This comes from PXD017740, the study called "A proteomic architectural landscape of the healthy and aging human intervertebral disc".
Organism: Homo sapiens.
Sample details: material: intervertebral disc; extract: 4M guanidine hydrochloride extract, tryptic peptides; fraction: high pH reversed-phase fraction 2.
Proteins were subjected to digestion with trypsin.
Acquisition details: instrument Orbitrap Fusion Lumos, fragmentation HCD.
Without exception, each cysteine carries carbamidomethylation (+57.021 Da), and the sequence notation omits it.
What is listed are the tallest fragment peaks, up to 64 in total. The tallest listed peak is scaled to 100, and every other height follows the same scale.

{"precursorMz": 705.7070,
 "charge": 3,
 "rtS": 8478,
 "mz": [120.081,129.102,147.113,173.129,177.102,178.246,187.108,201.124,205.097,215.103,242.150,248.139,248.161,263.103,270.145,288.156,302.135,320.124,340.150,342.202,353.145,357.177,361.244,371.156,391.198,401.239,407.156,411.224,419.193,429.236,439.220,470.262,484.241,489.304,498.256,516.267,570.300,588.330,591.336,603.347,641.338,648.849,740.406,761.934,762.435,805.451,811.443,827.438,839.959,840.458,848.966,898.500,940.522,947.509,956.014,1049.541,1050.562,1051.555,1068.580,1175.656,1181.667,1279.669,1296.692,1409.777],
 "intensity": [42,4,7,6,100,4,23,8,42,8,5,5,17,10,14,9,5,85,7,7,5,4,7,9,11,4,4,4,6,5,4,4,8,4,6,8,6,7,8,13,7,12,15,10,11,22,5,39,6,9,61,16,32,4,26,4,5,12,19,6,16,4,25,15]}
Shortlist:
  GFDVSSILDLQLSHNQLTK: firm
Modified residues: none | Bond coverage: 17 of 18 | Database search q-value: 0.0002 | Protein match: Keratocan (KERA, O60938) | Taxon: Homo sapiens | Residues whose order the peaks leave open: G1-F2
Ion assignments: 147.113 y1 | 248.161 y2 | 361.244 y3 | 489.304 y4 | 603.347 y5 | 740.406 y6 | 827.438 y7 | 940.522 y8 | 1068.580 y9 | 1181.667 y10 | 591.336 y10^2+ | 1296.692 y11 | 648.849 y11^2+ | 1409.777 y12 | 761.934 y13^2+ | 805.451 y14^2+ | 848.966 y15^2+ | 898.500 y16^2+ | 956.014 y17^2+ | 205.097 b2 | 320.124 b3 | 419.193 b4 | 129.102 y1-H2O | 1050.562 y9-H2O | 1051.555 y9-NH3 | 1279.669 y11-NH3 | 839.959 y15-H2O^2+ | 840.458 y15-NH3^2+ | 947.509 y17-NH3^2+ | 177.102 a2 | 391.198 a4 | 173.129 internal-SI-CO | 187.108 internal-VS | 201.124 internal-SI | 215.103 internal-DV | 242.150 internal-LQ | 263.103 internal-FD | 270.145 internal-SSI-H2O | 288.156 internal-SSI | 302.135 internal-DVS | 342.202 internal-ILD | 357.177 internal-DLQ | 401.239 internal-SSIL | 429.236 internal-SILD | 470.262 internal-LDLQ | 120.081 immonium F | 762.435 y13^2+ isotope